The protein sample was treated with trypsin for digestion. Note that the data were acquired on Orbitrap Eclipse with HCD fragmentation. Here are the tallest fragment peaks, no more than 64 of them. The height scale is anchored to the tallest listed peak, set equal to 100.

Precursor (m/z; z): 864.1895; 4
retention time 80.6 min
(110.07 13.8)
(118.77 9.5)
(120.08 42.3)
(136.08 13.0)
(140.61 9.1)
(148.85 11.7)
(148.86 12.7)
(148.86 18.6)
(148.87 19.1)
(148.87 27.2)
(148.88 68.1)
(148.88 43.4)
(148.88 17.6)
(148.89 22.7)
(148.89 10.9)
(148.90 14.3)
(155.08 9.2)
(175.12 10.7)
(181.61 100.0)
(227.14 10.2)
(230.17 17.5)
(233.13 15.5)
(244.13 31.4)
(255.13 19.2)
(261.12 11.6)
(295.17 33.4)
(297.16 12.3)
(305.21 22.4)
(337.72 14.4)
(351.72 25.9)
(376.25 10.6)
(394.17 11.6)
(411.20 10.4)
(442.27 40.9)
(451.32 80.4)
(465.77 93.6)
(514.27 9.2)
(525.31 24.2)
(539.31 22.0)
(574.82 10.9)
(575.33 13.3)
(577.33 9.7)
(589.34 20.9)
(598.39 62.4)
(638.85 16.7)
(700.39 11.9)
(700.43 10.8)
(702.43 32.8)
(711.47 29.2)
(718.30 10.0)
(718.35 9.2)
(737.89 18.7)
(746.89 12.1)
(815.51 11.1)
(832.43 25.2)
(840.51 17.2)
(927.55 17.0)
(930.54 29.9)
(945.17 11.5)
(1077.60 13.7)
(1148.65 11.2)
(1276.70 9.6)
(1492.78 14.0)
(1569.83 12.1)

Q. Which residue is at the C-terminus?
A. Lysine, K.

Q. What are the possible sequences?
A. [TMTpro]-HFLLDFAQSEPAQNFC[Carbamidomethyl]GPYSELFK[TMTpro]
Match probability: 99%

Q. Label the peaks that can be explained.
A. 465.77 (b5++); 451.32 (y1); 598.39 (y2); 120.08 (immonium F); 442.27 (b1); 295.17 (b2++); 702.43 (b3); 930.54 (b5); 711.47 (y3); 351.72 (b3++); 305.21 (cleaved tag); 539.31 (b6++); 589.34 (b2); 737.89 (b10-H2O++); 840.51 (y4); 927.55 (y5); 638.85 (b8++); 233.13 (int(PY-CO)); 1492.78 (b10); 110.07 (immonium H); 1077.60 (b6); 575.33 (b7++ isotope); 136.08 (immonium Y); 297.16 (int(PAQ)); 746.89 (b10++); 261.12 (int(PY)); 1148.65 (b7); 815.51 (b4); 574.82 (b7++); 411.20 (int(PAQN)); 718.30 (int(PAQNFC[Carbamidomethyl])); 1276.70 (b8); 155.08 (int(GP))

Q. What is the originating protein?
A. Zinc finger ZZ-type and EF-hand domain-containing protein 1 (ZZEF1, O43149), residues 1289 to 1312.